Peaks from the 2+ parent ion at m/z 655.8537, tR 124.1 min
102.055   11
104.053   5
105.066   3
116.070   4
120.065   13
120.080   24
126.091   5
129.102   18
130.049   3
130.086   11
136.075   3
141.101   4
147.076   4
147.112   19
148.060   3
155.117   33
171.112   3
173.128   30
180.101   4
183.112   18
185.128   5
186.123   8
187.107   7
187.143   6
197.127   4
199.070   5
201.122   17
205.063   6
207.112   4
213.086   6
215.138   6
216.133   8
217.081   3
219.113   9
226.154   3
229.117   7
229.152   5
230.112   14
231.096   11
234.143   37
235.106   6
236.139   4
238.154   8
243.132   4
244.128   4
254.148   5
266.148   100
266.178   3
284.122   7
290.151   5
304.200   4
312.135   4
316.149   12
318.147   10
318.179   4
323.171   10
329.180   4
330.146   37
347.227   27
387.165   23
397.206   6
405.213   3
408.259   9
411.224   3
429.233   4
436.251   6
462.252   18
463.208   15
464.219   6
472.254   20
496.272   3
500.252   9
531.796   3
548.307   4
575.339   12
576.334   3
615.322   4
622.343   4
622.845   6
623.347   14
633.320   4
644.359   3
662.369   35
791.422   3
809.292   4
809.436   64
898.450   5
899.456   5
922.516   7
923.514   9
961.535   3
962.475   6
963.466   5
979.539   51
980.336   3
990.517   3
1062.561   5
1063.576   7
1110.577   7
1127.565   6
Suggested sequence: SIMGIFSLDLSK
ID confidence: 99%
Monoisotopic mass: 1309.6952 Da
Precursor mass error: -1.8 ppm
Intensity explained: 43%
Source protein: HPr family phosphocarrier protein (GXM18_20570, A0ABX6JC16)
Location: 41-52
Organism: Blautia producta
Observed mass: 1309.693 Da
Residues the ladder does not order: S1-I2
Peaks accounted for:
y1	147.112
y2	234.143
y3	347.227
y4	462.252
y5	575.339
y6	662.369
y7	809.436
y8	922.516
y9	979.539
y10	1110.577
b2	201.122
y1-18	129.102
y1-17	130.086
y2-18	216.133
y6-18	644.359
y6-17(2+)	323.171
y7-18	791.422
y9-18	961.535
b2-18	183.112
a2	173.128
internal-SLD	316.149
internal-GIF	318.179
internal-GIFS	405.213
internal-SLDL	429.233
M immonium	104.053
F immonium	120.080

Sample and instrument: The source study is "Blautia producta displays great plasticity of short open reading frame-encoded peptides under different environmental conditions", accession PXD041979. Sampled organism(s): Blautia producta ATCC 27340 = DSM 2950. Proteolytic enzyme: trypsin. Note that fragmentation was by HCD.